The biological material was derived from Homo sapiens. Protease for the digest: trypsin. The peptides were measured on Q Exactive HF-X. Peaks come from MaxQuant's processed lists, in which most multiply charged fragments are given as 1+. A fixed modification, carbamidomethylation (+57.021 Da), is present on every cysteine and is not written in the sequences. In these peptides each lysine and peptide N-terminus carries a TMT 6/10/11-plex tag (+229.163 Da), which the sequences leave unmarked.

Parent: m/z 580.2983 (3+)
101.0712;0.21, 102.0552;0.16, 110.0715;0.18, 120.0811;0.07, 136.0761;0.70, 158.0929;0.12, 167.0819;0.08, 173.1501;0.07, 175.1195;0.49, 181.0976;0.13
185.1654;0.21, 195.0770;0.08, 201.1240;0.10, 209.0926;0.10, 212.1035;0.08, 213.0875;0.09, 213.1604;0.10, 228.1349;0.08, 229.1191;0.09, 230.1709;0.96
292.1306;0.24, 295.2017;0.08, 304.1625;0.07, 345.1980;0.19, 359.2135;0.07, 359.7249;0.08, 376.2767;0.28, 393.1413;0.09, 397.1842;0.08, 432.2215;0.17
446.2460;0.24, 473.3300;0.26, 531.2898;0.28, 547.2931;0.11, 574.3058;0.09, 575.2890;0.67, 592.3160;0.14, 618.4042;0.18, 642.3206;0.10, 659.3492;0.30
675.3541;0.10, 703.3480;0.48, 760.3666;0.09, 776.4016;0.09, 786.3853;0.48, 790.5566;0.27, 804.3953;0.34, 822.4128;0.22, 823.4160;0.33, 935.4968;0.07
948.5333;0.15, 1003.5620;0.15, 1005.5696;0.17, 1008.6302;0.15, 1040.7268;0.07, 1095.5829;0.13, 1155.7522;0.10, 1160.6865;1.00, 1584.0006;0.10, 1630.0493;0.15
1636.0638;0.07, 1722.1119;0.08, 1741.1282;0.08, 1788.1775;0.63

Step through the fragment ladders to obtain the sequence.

A neutral mass of 1737.873 Da follows from the precursor at m/z 580.2983 with charge 3+.

y series (read from the C-terminus; start 19.018, water plus a proton):
y1 175.1195: +156.1017 = R
y2 304.1625: +129.0430 = E
y3 432.2215: +128.0590 = Q
y4 531.2898: +99.0683 = V
y5 659.3492: +128.0594 = Q
y6 822.4128: +163.0636 = Y
y7 935.4968: +113.0840 = L/I
Intact peptide (MH+) less the final y ion: 803.38 = a gap of unknown composition

The b series goes from the N-terminus, and its starting value is a proton (1.007):
b1 345.1980: +344.1907 = D with the terminal +229.16
b2 446.2460: +101.0480 = T
b3 575.2890: +129.0430 = E
b4 703.3480: +128.0590 = Q
b5 804.3953: +101.0473 = T

Sequence matched: DTEQTLYQVQER (theoretical mass 1737.874 Da). Note that the steps do not separate L from I.

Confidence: near certain
Explained peaks: tag ion (230.1709), imm Y (136.0761), b3 (575.2890), y1 (175.1195), b5-H2O (786.3853), b4 (703.3480), b5 (804.3953), y5 (659.3492), y4 (531.2898), b2 (446.2460), y6 (822.4128), imm Q (101.0712), b1 (345.1980), y3 (432.2215), imm E (102.0552), y1-NH3 (158.0929), a3 (547.2931), y5-NH3 (642.3206), a4 (675.3541), a5 (776.4016), y7 (935.4968), y2 (304.1625)